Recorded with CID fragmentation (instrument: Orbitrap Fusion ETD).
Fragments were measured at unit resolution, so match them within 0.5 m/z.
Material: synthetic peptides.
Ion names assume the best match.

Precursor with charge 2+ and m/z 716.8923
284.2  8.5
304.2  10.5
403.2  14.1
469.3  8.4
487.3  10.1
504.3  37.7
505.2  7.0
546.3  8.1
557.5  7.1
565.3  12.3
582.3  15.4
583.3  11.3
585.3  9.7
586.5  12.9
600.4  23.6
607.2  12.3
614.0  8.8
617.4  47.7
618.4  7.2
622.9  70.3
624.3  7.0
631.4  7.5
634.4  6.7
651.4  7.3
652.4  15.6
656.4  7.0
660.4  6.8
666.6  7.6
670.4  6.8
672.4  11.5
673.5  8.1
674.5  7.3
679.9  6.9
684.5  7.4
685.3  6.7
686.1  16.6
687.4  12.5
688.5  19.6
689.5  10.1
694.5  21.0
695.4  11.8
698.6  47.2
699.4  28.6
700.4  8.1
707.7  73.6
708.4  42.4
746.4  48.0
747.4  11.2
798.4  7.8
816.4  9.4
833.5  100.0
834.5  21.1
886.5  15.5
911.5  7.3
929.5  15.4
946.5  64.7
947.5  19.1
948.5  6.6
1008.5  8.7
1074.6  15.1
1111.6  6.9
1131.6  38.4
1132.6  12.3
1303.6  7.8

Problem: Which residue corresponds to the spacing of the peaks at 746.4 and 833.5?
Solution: They sit 87.1 apart, and that matches serine (S) (residue mass 87.0).

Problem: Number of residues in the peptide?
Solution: It contains 13 residues.

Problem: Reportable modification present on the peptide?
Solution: No modifications to list.

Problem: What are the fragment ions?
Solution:
* 284.2 = b3-H2O
* 304.2 = y2
* 403.2 = y3
* 469.3 = b5-H2O
* 487.3 = b5
* 504.3 = y4
* 505.2 = y4 iso1
* 582.3 = b6-H2O
* 600.4 = b6
* 614.0 = y11-H2O²⁺
* 617.4 = y5
* 618.4 = y5 iso1
* 622.9 = y11²⁺
* 666.6 = y12²⁺
* 670.4 = b7-NH3
* 687.4 = b7
* 707.7 = prec-H2O²⁺
* 746.4 = y6
* 747.4 = y6 iso1
* 798.4 = b8-H2O
* 816.4 = b8
* 833.5 = y7
* 834.5 = y7 iso1
* 911.5 = b9-H2O
* 929.5 = b9
* 946.5 = y8
* 947.5 = y8 iso1
* 1074.6 = y9
* 1111.6 = b11-H2O
* 1131.6 = y10
* 1132.6 = y10 iso1

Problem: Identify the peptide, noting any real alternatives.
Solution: TSLGQLSELTVER
Assignment confidence: 99%
Also possible: none found

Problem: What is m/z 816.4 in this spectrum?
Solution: The ion at m/z 816.4 is b8, corresponding to the first 8 residues (TSLGQLSE), charge 1+.

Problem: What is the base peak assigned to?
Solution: The peak at m/z 833.5 is the ion y7, which here means the last 7 residues (SELTVER), charge 1+.

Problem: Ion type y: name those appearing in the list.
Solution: y2, y3, y4, y5, y6, y7, y8, y9, y10, y11 and y12.

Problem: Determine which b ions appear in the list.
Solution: b5, b6, b7, b8 and b9.